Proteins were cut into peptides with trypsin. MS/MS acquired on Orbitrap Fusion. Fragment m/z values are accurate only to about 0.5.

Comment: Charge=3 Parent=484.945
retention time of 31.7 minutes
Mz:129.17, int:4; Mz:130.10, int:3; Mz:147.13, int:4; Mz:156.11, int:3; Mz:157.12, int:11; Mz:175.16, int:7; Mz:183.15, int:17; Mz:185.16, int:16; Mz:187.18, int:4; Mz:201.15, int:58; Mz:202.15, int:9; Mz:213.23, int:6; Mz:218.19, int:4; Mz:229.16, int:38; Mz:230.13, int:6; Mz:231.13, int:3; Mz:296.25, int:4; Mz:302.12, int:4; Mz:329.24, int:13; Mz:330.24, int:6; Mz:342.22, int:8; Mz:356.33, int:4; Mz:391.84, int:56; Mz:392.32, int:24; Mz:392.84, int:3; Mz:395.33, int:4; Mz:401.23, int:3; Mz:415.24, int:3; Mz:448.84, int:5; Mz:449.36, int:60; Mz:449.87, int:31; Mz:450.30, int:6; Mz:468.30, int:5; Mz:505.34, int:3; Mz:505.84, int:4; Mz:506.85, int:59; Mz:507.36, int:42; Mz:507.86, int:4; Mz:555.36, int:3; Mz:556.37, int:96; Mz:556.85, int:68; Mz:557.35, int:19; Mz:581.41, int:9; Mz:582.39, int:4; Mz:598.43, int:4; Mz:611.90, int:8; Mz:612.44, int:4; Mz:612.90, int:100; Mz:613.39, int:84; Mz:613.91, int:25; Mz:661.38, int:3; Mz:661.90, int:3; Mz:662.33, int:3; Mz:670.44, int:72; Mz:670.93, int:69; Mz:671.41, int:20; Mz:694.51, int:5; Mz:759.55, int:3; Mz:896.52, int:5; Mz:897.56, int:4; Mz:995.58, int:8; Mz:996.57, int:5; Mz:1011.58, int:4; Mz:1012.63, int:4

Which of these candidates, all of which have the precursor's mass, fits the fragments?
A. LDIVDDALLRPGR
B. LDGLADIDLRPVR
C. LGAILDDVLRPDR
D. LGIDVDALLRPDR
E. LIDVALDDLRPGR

Choose A, LDIVDDALLRPGR.

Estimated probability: 0.99
Peak annotations: y1 at 175.16 | y3 at 329.24 | y5 at 598.43 | y6(2+) at 356.33 | y7(2+) at 391.84 | y8(2+) at 449.36 | y9 at 1012.63 | y9(2+) at 506.85 | y11(2+) at 612.90 | y12(2+) at 670.44 | b2 at 229.16 | b3 at 342.22 | y1-H2O at 157.12 | y4-NH3 at 468.30 | y5-NH3 at 581.41 | y6-NH3 at 694.51 | y9-NH3 at 995.58 | a2 at 201.15 | b5 or y10(2+) at 556.37 | y5-NH3 iso1 at 582.39 | y9-NH3 iso1 at 996.57